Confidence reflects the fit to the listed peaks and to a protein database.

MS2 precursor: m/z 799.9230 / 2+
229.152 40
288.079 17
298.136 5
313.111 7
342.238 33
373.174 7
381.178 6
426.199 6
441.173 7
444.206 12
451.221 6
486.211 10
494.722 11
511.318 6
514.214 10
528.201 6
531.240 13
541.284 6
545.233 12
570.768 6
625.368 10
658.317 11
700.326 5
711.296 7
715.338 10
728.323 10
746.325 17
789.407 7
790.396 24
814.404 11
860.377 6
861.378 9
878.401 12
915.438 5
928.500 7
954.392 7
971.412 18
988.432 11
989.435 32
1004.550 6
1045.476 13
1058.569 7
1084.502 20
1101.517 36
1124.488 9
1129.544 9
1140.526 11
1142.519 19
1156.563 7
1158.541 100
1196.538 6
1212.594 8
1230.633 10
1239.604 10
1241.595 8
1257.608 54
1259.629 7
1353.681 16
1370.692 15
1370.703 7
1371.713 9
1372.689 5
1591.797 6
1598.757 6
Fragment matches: y2 +PL 229.152 | y3 +L 342.238 | b4 444.206 | b5 +S 531.240 | b7 +SQ 746.325 | b8 +N 860.377 | b9 +Q 988.432 | b10 +L 1101.517 | b11 +G 1158.541 | b12 +V 1257.608 | b13 +L 1370.692 | b3-H2O 313.111 | b4-H2O 426.199 | b5-NH3 514.214 | b7-H2O 728.323 | b9-NH3 971.412 | b11-H2O 1140.526 | b12-H2O 1239.604
Likeliest peptide: QDSLSSQNQLGVLPL - 99%
Modified residues: none
Formula: C68H115N19O25
Theoretical neutral mass: 1597.8312 Da
Matched intensity: 48%
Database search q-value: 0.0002
Protein match: Complement C3 (C3, P01024)
Species: Homo sapiens
Neutral mass: 1597.831 Da

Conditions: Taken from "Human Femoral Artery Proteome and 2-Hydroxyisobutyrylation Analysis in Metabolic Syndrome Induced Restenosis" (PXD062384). Organism: Homo sapiens. Protease: trypsin. Mass spectrometer used: timsTOF Pro. The software merged each recognised isotope cluster into one peak at charge 1.